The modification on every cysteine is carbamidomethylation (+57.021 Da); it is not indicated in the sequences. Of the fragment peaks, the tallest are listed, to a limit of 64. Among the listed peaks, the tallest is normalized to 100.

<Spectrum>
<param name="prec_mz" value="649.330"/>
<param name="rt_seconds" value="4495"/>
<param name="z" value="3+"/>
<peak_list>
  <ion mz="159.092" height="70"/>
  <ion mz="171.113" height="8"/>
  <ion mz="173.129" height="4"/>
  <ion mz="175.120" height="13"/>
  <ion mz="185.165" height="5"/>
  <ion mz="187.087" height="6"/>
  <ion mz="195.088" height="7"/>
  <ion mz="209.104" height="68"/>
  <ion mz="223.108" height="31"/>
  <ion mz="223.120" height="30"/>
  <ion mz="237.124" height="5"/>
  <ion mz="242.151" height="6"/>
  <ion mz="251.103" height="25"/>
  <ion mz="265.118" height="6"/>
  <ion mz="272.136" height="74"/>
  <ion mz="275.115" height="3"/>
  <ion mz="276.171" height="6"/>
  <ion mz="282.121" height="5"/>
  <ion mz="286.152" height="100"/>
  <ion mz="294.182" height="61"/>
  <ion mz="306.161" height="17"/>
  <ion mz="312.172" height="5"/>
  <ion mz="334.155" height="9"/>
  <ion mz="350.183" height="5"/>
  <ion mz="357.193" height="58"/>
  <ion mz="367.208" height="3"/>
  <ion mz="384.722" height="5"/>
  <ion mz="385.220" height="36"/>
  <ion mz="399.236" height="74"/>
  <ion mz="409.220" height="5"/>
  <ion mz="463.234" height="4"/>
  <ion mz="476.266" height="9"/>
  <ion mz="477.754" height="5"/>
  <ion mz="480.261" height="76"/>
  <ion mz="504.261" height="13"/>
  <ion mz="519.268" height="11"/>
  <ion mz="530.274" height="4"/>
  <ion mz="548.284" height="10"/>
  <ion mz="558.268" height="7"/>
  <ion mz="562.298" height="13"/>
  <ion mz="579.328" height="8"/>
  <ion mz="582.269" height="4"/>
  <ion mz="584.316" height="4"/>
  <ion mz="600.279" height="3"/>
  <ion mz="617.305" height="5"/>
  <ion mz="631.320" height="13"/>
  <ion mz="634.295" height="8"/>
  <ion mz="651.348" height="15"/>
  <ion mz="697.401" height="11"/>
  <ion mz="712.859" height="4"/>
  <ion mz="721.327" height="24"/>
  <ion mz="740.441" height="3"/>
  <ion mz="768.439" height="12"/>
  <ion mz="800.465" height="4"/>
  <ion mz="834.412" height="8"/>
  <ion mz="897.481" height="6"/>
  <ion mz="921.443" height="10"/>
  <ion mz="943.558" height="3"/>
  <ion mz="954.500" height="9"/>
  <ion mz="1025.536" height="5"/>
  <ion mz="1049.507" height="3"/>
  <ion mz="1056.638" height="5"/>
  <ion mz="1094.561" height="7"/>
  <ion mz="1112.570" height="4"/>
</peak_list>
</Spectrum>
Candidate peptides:
1) [Acetyl]-RVQASLAEGASLSDAWSR, probability 45%
2) anything else, probability 55%
Measured neutral mass: 1944.968 Da
Annotated peaks:
175.12  y1
519.27  y4
634.30  y5
721.33  y6
834.41  y7
921.44  y8
1049.51  y10
584.32  b5
697.40  b6
768.44  b7
384.72  b7^2
897.48  b8
954.50  b9
477.75  b9^2
1025.54  b10
1112.57  b11
409.22  b3-NH3
480.26  b4-NH3
1094.56  b11-H2O
740.44  a7
159.09  immonium W

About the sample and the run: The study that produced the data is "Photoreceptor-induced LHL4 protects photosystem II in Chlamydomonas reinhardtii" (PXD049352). The material is from Chlamydomonas reinhardtii. Mildly lysed cells crosslinked with DMTMM, thylakoids purified and separated by BN-PAGE; LHL4 bands excised, re-crosslinked, in-gel digested; 180 min LC gradient, Orbitrap Exploris 480, stepped HCD, charge 3-8. The peptides come from proteins digested with trypsin. Source instrument: Orbitrap Exploris 480.